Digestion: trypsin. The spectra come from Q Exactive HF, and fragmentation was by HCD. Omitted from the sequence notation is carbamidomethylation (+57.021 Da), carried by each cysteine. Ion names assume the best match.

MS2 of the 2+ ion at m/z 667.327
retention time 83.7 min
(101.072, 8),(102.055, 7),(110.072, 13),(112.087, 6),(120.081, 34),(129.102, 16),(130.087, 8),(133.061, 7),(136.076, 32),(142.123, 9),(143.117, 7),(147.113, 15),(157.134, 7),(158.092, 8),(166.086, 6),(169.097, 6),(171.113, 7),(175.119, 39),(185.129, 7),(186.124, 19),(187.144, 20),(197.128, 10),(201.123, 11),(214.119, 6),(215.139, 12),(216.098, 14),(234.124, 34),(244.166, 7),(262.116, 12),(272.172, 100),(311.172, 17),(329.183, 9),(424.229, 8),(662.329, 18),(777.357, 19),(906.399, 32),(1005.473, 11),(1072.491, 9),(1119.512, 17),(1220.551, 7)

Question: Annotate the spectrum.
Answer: 175.12 y1 | 906.40 y7 | 187.14 a2 | 777.36 y6 | 662.33 y5 | 311.17 b3-H2O | 1119.51 y9 | 215.14 b2 | 1005.47 y8 | 197.13 b2-H2O | 329.18 b3 | 158.09 y1-NH3 | 102.06 immonium E | 1220.55 y10 | 112.09 immonium R-NH3

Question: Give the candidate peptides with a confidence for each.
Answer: ITNVEDCVLN[Deamidated]R 98%

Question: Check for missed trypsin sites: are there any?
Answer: Missed sites: 0.

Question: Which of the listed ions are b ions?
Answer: b2 and b3.

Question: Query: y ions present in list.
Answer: y1, y5, y6, y7, y8, y9 and y10.